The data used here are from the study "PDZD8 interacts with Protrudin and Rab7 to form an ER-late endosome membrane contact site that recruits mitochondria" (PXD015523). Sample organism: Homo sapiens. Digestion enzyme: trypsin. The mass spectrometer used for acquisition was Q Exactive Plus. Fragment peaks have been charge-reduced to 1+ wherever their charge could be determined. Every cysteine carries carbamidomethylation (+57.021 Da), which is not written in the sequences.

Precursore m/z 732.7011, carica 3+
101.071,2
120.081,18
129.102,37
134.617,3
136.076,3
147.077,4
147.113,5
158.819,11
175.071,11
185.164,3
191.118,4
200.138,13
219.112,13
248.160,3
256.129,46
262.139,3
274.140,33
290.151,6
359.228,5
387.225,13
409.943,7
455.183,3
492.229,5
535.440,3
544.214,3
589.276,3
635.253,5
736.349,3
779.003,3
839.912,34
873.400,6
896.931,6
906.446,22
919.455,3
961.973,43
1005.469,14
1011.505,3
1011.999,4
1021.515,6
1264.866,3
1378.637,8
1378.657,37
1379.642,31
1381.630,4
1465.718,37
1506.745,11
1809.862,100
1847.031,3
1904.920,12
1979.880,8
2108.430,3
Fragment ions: 1809.862 y16; 256.129 b3-H2O; 961.973 y17 2+; 129.102 y1-H2O; 1378.657 y12; 839.912 y15 2+; 274.140 b3; 120.081 immonium F; 1005.469 y9; 200.138 internal AK; 387.225 b4; 1904.920 y17-H2O; 175.071 b2; 1506.745 y13; 896.931 y16-NH3 2+; 147.113 y1; 359.228 a4; 492.229 y4; 1011.999 y18 2+ isotope; 147.077 a2; 1011.505 y18 2+; 262.139 y2; 101.071 immonium Q
Proposed sequence: SSVIMTAKPFESGLQQTEDK (99%)
Mods: none; Molecular formula: C94H154N24O34S; Mass error: +1.6 ppm; Precursor neutral mass: 2195.081 Da; Residues the ladder does not order: T6-A7, P9-E11, S12-Q16, T17-E18